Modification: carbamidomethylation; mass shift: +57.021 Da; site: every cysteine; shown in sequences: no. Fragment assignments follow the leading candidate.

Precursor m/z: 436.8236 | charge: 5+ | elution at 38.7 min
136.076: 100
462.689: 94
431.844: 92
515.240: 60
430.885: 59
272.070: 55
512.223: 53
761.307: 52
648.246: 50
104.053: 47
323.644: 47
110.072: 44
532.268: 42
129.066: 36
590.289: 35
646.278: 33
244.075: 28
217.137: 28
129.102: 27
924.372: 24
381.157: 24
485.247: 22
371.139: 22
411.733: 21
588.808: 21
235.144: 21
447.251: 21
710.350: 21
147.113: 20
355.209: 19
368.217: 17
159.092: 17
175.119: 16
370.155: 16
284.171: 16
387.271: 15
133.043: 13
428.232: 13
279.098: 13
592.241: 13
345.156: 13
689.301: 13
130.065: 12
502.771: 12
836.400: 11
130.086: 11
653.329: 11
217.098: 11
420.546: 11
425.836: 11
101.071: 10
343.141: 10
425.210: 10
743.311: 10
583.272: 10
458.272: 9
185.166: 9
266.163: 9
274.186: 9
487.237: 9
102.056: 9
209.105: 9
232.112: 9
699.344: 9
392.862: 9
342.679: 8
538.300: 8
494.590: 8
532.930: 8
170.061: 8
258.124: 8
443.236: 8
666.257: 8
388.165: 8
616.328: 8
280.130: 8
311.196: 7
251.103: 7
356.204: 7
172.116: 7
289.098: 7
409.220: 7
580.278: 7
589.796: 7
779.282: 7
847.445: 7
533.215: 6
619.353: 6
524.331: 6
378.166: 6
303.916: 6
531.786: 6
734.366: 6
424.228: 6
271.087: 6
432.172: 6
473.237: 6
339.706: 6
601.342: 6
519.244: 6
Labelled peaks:
ion	m/z
immonium Q	101.07
immonium E	102.06
immonium H	110.07
immonium W	159.09
y1+	175.12
y2+	274.19
y5++	311.20
y6++	339.71
b3+	356.20
y7++	368.22
y3+	387.27
y8++	411.73
y9++	447.25
b4+	485.25
b8++	487.24
y13+++	494.59
y10-NH3++	502.77
y4+	524.33
y14+++	532.93
b9++	580.28
b6+	699.34
b7+	836.40
Match: ARQEVDHHWQASGGPHIVR - 90%
Elemental formula: C94H142N34O27
Calculated monoisotopic mass: 2179.0784 Da
Share of listed intensity explained: 16%
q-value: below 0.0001
Protein's organism: Mus musculus
Residues the ladder does not order: A1-Q3

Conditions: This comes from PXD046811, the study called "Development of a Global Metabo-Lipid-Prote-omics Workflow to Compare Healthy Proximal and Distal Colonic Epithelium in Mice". Biological source: Mus musculus. Proximal and distal colonic epithelium of healthy wild-type mice were compared using a combined metabolomics, lipidomics and proteomics workflow. Each colon region was sampled from four mice in three biopsies each. The proteomics data are label-free. Sample details: genotype: wild type; health: healthy. enzyme=trypsin. Which instrument and fragmentation? Q Exactive HF-X and HCD.